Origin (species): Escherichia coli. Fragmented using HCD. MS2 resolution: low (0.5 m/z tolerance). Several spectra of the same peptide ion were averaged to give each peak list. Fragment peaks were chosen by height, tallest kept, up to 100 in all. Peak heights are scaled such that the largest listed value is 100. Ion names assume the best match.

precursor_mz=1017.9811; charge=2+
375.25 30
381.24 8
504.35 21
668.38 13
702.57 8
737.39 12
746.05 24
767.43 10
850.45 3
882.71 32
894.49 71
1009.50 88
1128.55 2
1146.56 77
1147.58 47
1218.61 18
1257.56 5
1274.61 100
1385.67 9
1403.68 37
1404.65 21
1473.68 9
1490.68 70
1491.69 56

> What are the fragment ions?
- y3 +TVR, 375.25
- y4 +E, 504.35
- y7 +QVY, 894.49
- y9 +HD, 1146.56
- y11 +GA, 1274.61
- y12 +E, 1403.68
- y12^2+, 702.57
- y13 +S, 1490.68
- y13^2+, 746.05
- y15^2+ +LC(+57.02), 882.71
- y9-18, 1128.55
- y11-17, 1257.56
- y12-18, 1385.67
- y13-17, 1473.68
- y9 iso1, 1147.58
- y12 iso1, 1404.65
- y13 iso1, 1491.69

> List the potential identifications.
LSALC(+57.02)SEGAHDQVYETVR
Probability: 0.99

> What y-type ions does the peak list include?
y3, y4, y7, y9, y11, y12, y13 and y15.

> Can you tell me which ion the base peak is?
The identity of the m/z 1274.61 peak is y11: the last 11 residues (GAHDQVYETVR), charge 1+.

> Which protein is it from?
Fatty acid metabolism regulator protein (fadR, P0A8V6), residues 196 to 213.

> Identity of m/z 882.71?
The ion observed at m/z 882.71 is y15^2+. It represents the last 15 residues (LCSEGAHDQVYETVR), charge 2+.